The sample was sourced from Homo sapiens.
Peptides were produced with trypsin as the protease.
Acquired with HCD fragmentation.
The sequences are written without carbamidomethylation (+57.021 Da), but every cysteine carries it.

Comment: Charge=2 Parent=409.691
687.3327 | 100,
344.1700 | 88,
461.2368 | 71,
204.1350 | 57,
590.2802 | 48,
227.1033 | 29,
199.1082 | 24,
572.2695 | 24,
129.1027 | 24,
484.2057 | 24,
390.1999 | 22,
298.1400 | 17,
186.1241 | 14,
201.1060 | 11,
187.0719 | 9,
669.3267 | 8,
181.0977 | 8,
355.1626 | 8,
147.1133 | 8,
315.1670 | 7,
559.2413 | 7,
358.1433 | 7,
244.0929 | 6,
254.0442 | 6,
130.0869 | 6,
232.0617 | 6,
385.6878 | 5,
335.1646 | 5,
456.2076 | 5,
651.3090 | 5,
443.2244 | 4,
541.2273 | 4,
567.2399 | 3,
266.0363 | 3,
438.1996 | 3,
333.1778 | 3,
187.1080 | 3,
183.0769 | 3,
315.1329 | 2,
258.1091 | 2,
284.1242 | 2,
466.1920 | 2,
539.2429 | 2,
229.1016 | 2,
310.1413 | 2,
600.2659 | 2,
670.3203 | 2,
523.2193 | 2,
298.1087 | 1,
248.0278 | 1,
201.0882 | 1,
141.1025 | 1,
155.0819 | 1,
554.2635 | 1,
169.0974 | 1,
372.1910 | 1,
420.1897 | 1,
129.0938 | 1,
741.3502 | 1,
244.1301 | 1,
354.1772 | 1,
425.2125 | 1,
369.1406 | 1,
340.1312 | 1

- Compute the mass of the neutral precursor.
  817.367 Da, the result of (m/z minus 1.00728) times 2.

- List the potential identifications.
  MPEAGEGK, probability 0.99

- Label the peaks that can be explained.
  147.1133 = y1+, 204.1350 = y2+, 333.1778 = y3+, 390.1999 = y4+, 461.2368 = y5+, 590.2802 = y6+, 687.3327 = y7+, 344.1700 = y7++, 229.1016 = b2+, 358.1433 = b3+, 129.1027 = y1-H2O+, 130.0869 = y1-NH3+, 186.1241 = y2-H2O+, 187.1080 = y2-NH3+, 315.1670 = y3-H2O+, 372.1910 = y4-H2O+, 443.2244 = y5-H2O+, 572.2695 = y6-H2O+, 669.3267 = y7-H2O+, 335.1646 = y7-H2O++, 340.1312 = b3-H2O+, 201.1060 = a2+, 183.0769 = int(EA-H2O), 187.0719 = int(GE), 199.1082 = int(PE-CO), 201.0882 = int(EA), 227.1033 = int(PE), 244.0929 = int(GEG), 258.1091 = int(EAG), 298.1400 = int(PEA), 315.1329 = int(AGEG), 355.1626 = int(PEAG), 484.2057 = int(PEAGE), 541.2273 = int(PEAGEG)

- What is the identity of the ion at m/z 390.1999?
  The ion y4+ gives the peak at m/z 390.1999; it corresponds to the last 4 residues (GEGK), charge 1+.

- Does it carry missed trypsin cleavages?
  Missed sites: 0.